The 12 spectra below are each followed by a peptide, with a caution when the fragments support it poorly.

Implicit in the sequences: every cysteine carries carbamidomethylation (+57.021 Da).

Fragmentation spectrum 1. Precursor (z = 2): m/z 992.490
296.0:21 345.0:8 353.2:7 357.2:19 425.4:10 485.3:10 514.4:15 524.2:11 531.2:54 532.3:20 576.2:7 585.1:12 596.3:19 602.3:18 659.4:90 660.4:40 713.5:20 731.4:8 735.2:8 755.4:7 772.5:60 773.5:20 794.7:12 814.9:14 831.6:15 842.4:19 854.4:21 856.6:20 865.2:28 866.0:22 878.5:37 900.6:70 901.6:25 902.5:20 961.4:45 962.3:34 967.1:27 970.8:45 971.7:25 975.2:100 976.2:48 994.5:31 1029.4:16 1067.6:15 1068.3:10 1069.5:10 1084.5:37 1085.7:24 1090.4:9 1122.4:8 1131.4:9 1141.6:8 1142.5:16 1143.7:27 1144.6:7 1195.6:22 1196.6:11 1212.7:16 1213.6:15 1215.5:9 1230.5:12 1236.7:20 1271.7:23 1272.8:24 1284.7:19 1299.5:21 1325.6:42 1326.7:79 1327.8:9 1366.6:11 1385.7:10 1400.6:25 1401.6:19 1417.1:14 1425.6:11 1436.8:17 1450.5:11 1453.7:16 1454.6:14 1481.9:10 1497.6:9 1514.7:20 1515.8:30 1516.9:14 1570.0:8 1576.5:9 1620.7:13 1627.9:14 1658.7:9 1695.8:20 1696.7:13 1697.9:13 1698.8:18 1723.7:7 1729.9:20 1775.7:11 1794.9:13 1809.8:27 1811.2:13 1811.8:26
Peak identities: 531.2 y(4) | 659.4 y(5) | 772.5 y(6) | 900.6 y(7) | 1142.5 y(9) | 1271.7 y(10) | 1514.7 y(12) | 1627.9 y(13) | 865.2 y(14)(2+) | 357.2 b(3) | 713.5 b(6) | 842.4 b(7) | 1084.5 b(9) | 1212.7 b(10) | 1325.6 b(11) | 1453.7 b(12) | 1809.8 b(15) | 755.4 y(6)-17 | 1195.6 b(10)-17 | 532.3 y(4) M+1 | 660.4 y(5) M+1 | 773.5 y(6) M+1 | 901.6 y(7) M+1 | 1196.6 b(10)-17 M+1 | 1213.6 b(10) M+1 | 1454.6 b(12) M+1
Best match: [+26.0157]-TQTLDQENQQLQDQLR
Reliability: fairly high, 90%
PTMs: an acetaldehyde adduct on the N-terminus
Theoretical neutral mass: 1982.9657 Da
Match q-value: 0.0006
Order taken from the database: T1-Q2, D5-Q6, N8-Q9, D13-L15

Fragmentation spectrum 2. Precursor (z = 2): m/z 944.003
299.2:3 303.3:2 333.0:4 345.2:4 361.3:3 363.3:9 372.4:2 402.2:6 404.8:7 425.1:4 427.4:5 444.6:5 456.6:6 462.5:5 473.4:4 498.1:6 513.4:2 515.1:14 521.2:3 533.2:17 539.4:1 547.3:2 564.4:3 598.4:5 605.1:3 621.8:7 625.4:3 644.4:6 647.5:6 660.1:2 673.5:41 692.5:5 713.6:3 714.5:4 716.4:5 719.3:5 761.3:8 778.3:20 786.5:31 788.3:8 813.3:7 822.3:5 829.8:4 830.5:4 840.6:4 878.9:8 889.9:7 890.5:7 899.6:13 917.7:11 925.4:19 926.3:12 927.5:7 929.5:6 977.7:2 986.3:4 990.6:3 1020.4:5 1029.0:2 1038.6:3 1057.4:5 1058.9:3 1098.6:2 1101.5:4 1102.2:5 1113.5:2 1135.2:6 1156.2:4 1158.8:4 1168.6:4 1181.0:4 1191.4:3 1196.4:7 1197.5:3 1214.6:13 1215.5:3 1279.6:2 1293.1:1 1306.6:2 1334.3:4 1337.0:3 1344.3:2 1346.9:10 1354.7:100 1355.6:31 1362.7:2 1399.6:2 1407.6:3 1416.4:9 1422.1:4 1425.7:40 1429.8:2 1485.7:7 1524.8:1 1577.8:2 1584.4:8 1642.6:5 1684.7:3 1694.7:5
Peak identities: 303.3 y(3) | 402.2 y(4) | 473.4 y(5) | 673.5 y(7) | 786.5 y(8) | 899.6 y(9) | 1354.7 y(14) | 1425.7 y(15) | 363.3 b(3) | 533.2 b(5) | 830.5 b(8) | 917.7 b(9) | 1101.5 b(11) | 1214.6 b(12) | 1485.7 b(15) | 598.4 y(6)-18 | 345.2 b(3)-18 | 515.1 b(5)-18 | 813.3 b(8)-17 | 1694.7 b(18)-18 | 1215.5 b(12) M+1 | 1355.6 y(14) M+1
Best match: M[+15.9949]SQVAPSLSALIGE[+14.0157]AVGAR
Reliability: fairly high, 90%
PTMs: oxidation on M1 and methylation on E14
Theoretical neutral mass: 1885.9931 Da
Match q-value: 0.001
Order taken from the database: M1-Q3, P6-L8, G13-E14, G17-R19

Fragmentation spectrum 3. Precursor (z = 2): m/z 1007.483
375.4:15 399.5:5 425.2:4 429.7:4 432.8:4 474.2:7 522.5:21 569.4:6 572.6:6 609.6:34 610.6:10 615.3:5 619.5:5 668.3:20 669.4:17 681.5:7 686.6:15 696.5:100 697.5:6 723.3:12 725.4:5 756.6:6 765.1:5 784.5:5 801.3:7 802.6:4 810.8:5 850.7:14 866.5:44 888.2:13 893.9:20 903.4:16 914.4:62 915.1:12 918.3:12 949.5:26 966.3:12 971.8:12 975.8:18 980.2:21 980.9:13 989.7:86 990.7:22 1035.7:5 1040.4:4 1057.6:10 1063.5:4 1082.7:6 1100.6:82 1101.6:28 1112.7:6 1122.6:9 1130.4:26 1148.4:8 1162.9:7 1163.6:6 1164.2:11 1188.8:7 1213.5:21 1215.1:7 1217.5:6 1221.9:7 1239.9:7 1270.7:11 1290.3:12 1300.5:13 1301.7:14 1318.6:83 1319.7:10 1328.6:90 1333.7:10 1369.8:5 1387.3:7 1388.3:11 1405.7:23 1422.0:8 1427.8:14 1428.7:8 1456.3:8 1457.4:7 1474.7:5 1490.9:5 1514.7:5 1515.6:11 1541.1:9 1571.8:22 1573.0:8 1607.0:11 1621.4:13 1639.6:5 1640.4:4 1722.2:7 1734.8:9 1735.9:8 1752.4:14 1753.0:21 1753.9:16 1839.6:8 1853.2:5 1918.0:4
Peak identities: 375.4 y(3) | 522.5 y(4) | 609.6 y(5) | 696.5 y(6) | 866.5 y(8) | 1100.6 y(10) | 1213.5 y(11) | 1328.6 y(12) | 1427.8 y(13) | 1514.7 y(14) | 1571.8 y(15) | 850.7 y(16)(2+) | 686.6 b(7) | 801.3 b(8) | 914.4 b(9) | 1148.4 b(11) | 1318.6 b(13) | 1405.7 b(14) | 1639.6 b(16) | 1753.0 b(17) | 1082.7 y(10)-18 | 425.2 b(4)-18 | 569.4 b(6)-18 | 668.3 b(7)-18 | 784.5 b(8)-17 | 1130.4 b(11)-18 | 1301.7 b(13)-17 | 1474.7 b(15)-18 | 1734.8 b(17)-18 | 610.6 y(5) M+1 | 697.5 y(6) M+1 | 1101.6 y(10) M+1 | 1319.7 b(13) M+1 | 1428.7 y(13) M+1 | 1573.0 y(15) M+1 | 1753.9 b(17) M+1
Best match: [+26.0157]-NSSQGSVDLSM[+15.9949]GLSSFISR
Reliability: medium, 80%
Not ruled out: something else (very low, 20%)

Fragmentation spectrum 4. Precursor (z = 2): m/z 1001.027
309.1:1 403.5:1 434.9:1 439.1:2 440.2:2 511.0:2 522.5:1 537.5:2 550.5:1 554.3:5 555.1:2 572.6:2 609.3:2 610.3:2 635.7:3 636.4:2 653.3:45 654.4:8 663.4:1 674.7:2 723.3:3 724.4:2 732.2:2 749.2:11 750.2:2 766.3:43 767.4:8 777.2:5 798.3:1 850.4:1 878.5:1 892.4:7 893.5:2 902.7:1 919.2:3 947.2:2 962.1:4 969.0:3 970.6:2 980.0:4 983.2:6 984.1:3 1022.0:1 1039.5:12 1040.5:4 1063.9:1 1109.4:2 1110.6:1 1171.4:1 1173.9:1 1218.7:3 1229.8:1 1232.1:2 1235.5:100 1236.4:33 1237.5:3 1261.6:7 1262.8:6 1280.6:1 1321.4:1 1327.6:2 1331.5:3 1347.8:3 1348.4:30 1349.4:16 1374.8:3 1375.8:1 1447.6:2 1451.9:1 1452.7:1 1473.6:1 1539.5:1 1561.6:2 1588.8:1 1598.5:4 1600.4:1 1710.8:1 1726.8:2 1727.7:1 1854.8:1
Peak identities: 777.2 y(6) | 892.4 y(7) | 1039.5 y(8) | 1235.5 y(10) | 1348.4 y(11) | 1561.6 y(13) | 554.3 b(5) | 653.3 b(6) | 766.3 b(7) | 1109.4 b(10) | 1331.5 y(11)-17 | 636.4 b(6)-17 | 749.2 b(7)-17 | 555.1 b(5) M+1 | 654.4 b(6) M+1 | 750.2 b(7)-17 M+1 | 767.4 b(7) M+1 | 893.5 y(7) M+1 | 1040.5 y(8) M+1 | 1236.4 y(10) M+1 | 1349.4 y(11) M+1
Best match: [+26.0157]-ISVNNVLPVFDNLM[+15.9949]QQK
Reliability: fairly high, 85%
Not ruled out: something else (very low, 15%)
PTMs: an acetaldehyde adduct on the N-terminus and oxidation on M14
Theoretical neutral mass: 2000.0401 Da
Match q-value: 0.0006
Order taken from the database: I1-N4, P8-V9, N12-K17

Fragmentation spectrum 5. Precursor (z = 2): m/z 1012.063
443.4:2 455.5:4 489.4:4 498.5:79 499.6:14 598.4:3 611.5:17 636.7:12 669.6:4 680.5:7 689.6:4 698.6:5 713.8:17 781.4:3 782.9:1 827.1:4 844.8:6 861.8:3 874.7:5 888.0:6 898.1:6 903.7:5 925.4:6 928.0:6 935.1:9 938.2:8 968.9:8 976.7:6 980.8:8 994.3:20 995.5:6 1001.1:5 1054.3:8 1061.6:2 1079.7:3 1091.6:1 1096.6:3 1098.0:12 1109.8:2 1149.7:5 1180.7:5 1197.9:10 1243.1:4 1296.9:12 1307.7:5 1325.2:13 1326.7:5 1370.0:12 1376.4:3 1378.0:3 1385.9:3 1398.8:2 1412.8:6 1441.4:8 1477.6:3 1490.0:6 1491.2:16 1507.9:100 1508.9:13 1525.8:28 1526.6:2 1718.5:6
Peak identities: 498.5 y(4) | 611.5 y(5) | 698.6 y(6) | 1098.0 y(10) | 1370.0 y(13) | 1096.6 b(11) | 1197.9 b(12) | 1412.8 b(14) | 1525.8 b(15) | 680.5 y(6)-18 | 1180.7 b(12)-17 | 1307.7 b(13)-18 | 1507.9 b(15)-18 | 499.6 y(4) M+1 | 1526.6 b(15) M+1
Best match: [+42.0106]-LQDALASNAGLTQSIPILR
Reliability: low, 40%
Not ruled out: something else (low, 60%)

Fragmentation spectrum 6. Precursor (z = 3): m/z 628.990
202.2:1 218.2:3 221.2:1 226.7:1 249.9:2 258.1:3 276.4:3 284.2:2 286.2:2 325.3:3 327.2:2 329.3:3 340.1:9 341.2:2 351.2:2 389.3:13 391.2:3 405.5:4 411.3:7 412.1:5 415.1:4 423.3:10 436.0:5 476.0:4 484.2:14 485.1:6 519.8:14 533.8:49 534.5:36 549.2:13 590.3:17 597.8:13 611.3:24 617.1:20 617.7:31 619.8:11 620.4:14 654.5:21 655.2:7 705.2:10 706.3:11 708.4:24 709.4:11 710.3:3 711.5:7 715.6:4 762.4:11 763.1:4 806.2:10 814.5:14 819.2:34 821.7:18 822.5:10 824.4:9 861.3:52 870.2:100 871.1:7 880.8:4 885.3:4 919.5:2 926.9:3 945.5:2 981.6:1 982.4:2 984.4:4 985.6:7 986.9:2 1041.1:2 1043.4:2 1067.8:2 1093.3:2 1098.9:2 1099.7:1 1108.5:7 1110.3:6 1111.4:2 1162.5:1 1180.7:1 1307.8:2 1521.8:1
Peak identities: 706.3 y(6) | 819.2 y(7) | 1108.5 y(9) | 423.3 b(3) | 325.3 b(5)(2+) | 389.3 b(6)(2+) | 484.2 b(7)(2+) | 533.8 b(8)(2+) | 590.3 b(9)(2+) | 1307.8 b(10) | 654.5 b(10)(2+) | 705.2 b(11)(2+) | 762.4 b(12)(2+) | 806.2 b(13)(2+) | 870.2 b(14)(2+) | 258.1 y(2)-17 | 861.3 b(14)-18(2+)
Best match: RHEILQW[+3.9949]VLQTDSQQ
Reliability: fairly high, 90%
PTMs: oxidation to kynurenine on W7
Theoretical neutral mass: 1883.9490 Da
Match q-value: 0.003
Order taken from the database: R1-E3

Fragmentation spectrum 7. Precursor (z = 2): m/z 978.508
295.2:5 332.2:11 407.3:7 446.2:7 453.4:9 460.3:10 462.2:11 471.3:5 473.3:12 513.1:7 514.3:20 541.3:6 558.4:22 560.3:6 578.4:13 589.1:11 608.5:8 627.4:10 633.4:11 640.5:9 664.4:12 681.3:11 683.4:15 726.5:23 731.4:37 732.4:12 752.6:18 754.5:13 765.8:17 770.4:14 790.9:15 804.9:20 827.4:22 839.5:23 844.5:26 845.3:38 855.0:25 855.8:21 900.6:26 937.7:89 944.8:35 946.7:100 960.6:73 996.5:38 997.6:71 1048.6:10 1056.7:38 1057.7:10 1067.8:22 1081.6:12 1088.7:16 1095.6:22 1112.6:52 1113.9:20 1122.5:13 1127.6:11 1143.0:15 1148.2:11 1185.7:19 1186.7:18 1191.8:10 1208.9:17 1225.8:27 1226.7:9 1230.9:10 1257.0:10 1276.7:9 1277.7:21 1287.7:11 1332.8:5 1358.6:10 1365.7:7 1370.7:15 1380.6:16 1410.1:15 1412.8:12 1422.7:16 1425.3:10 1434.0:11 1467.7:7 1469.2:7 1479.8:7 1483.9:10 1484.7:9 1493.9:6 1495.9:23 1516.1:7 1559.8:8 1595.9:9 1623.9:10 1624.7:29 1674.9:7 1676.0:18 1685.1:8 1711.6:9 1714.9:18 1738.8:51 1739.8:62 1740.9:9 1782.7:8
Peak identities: 332.2 y(3) | 460.3 y(4) | 731.4 y(7) | 844.5 y(8) | 1056.7 y(10) | 1185.7 y(11) | 1370.7 y(13) | 1483.9 y(14) | 473.3 b(4) | 900.6 b(8) | 1112.6 b(10) | 1225.8 b(11) | 1624.7 b(15) | 1738.8 b(16) | 541.3 y(5)-18 | 827.4 y(8)-17 | 683.4 b(6)-17 | 754.5 b(7)-17 | 996.5 b(9)-17 | 1095.6 b(10)-17 | 1479.8 b(14)-17 | 558.4 a(5) | 732.4 y(7) M+1 | 1057.7 y(10) M+1 | 1226.7 b(11) M+1 | 1484.7 y(14) M+1 | 1739.8 b(16) M+1
Best match: LPDM[+15.9949]LNAEIVLGN[+0.9840]VQNAK
Reliability: low, 60%
Not ruled out: LPDM[+15.9949]LNAEIVLGNVQ[+0.9840]NAK (very low, 20%); LPDM[+15.9949]LNAEIVLGNVQN[+0.9840]AK (very low, 15%)

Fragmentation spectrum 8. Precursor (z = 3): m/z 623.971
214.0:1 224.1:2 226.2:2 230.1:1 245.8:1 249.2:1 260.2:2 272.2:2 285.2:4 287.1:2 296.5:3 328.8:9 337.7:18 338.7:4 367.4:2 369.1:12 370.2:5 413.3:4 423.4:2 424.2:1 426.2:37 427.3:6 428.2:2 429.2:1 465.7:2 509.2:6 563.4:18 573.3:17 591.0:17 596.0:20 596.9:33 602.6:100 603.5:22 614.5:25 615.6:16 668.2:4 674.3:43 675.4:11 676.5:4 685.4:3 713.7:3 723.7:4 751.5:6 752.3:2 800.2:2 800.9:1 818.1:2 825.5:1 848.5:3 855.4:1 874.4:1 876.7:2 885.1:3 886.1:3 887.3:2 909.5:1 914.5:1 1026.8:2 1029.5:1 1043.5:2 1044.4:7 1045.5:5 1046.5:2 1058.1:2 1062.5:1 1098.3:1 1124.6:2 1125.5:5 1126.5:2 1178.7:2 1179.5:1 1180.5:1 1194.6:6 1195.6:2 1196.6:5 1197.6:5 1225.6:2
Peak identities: -
Best match: unassigned

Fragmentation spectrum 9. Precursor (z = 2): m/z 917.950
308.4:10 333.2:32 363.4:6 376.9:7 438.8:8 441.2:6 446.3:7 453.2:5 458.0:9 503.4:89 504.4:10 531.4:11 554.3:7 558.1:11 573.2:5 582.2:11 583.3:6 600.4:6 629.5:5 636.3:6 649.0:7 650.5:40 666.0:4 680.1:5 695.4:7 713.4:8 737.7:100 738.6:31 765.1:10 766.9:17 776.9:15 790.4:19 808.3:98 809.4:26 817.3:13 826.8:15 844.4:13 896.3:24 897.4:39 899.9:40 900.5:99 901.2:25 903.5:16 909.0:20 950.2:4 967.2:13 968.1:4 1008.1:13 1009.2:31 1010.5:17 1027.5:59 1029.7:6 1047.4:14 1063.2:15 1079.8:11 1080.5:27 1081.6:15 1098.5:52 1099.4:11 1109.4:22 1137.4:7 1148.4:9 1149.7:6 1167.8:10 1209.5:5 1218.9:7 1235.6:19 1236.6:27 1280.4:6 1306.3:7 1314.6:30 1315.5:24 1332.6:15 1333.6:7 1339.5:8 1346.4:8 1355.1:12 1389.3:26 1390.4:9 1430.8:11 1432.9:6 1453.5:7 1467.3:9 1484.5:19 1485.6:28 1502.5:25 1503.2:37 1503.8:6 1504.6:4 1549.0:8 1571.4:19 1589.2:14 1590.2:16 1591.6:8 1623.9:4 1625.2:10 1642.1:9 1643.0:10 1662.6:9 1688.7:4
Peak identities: -
Best match: unknown

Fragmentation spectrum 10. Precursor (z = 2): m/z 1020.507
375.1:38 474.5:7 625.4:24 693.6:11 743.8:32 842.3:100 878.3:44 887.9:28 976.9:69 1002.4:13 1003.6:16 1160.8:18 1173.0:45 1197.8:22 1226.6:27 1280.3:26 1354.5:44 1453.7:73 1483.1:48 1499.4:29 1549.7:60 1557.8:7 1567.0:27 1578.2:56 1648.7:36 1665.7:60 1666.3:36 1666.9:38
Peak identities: 375.1 y(3) | 474.5 y(4) | 743.8 y(7) | 1173.0 y(11) | 1483.1 y(13) | 1226.6 b(10) | 1453.7 b(13) | 1567.0 b(14) | 693.6 a(6)
Best match: [+26.0157]-DGVFLYFEDNAGVIVNNK
Reliability: very low, 35%
Not ruled out: something else (medium, 65%)

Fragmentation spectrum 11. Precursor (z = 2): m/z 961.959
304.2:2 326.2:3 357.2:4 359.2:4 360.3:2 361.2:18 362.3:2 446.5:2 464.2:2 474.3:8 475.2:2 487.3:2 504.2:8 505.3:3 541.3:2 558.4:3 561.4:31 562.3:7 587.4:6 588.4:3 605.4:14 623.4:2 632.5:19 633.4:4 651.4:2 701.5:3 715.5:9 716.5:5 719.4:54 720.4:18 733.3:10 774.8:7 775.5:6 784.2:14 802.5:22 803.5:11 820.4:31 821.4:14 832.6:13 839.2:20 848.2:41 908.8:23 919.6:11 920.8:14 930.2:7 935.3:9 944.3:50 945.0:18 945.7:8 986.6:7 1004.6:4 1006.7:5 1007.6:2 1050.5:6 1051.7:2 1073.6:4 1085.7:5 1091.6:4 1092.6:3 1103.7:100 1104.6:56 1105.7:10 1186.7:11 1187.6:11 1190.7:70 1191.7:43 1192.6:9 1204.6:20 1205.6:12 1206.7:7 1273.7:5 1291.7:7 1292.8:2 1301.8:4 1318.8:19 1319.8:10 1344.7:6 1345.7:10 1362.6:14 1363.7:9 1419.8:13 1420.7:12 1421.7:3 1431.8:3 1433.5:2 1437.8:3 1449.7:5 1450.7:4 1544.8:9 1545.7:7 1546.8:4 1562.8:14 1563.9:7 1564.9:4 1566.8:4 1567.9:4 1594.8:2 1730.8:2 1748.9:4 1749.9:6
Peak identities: -
Best match: unidentified

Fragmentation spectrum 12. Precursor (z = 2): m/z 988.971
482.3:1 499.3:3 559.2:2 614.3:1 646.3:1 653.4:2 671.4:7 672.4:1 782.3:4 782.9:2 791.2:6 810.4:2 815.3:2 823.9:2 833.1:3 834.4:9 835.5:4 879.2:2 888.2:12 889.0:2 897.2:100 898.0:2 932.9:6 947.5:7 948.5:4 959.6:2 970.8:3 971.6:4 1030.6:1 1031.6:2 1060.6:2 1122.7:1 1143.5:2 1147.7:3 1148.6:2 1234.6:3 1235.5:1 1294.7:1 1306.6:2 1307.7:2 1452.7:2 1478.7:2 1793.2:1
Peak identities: 499.3 y(4) | 614.3 y(5) | 671.4 y(6) | 834.4 y(7) | 947.5 y(8) | 1147.7 y(10) | 1234.6 y(11) | 1452.7 y(12) | 791.2 y(13)(2+) | 897.2 y(15)(2+) | 932.9 y(16)(2+) | 1306.6 b(11) | 1478.7 b(13) | 888.2 y(15)-18(2+) | 672.4 y(6) M+1 | 835.5 y(7) M+1 | 948.5 y(8) M+1 | 1148.6 y(10) M+1 | 1235.5 y(11) M+1 | 1307.7 b(11) M+1
Best match: IAPDQW[+31.9898]SSLLYGDQSHK
Reliability: fairly high, 90%
PTMs: dioxidation on W6
Theoretical neutral mass: 1975.9276 Da
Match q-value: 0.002
Order taken from the database: P3-D4, S8-L9, Q14-K17

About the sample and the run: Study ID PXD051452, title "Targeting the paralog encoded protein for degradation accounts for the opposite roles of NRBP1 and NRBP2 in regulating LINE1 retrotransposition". The sample comes from Homo sapiens. The digesting enzyme was trypsin. Fragment masses are of low resolution, good to about 0.5 m/z.